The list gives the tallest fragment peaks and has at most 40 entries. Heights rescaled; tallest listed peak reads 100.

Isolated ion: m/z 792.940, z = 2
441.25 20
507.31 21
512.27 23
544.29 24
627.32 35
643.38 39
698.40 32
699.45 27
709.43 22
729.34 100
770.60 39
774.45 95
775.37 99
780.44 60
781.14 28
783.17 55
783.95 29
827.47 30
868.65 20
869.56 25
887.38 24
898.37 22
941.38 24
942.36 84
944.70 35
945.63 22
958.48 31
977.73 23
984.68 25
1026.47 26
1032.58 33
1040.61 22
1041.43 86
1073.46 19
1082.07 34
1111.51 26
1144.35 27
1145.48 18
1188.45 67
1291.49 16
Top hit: GLLLFVDEADAFLR[Label:13C(6)]
How sure: 99%
Could also be: none
Mods: a heavy SILAC label on R14
Formula: C68[13C]6H115N17O21
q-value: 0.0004
Observed mass: 1583.865 Da
Residues whose order the peaks leave open: G1-L4, L13-R14
Ion assignments: 441.25 [y3], 512.27 [y4], 544.29 [b5], 627.32 [y5], 643.38 [b6], 698.40 [y6], 827.47 [y7], 869.56 [b8-H2O], 887.38 [b8], 942.36 [y8], 958.48 [b9], 1041.43 [y9], 1073.46 [b10], 1144.35 [b11], 1145.48 [b11 isotope], 1188.45 [y10], 1291.49 [b12]

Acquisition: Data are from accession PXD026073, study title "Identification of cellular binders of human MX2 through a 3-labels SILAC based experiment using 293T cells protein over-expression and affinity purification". Sample species: Homo sapiens. The digesting enzyme was trypsin. Analysis was carried out on LTQ Orbitrap Velos. Fragments were measured at unit resolution, so match them within 0.5 m/z.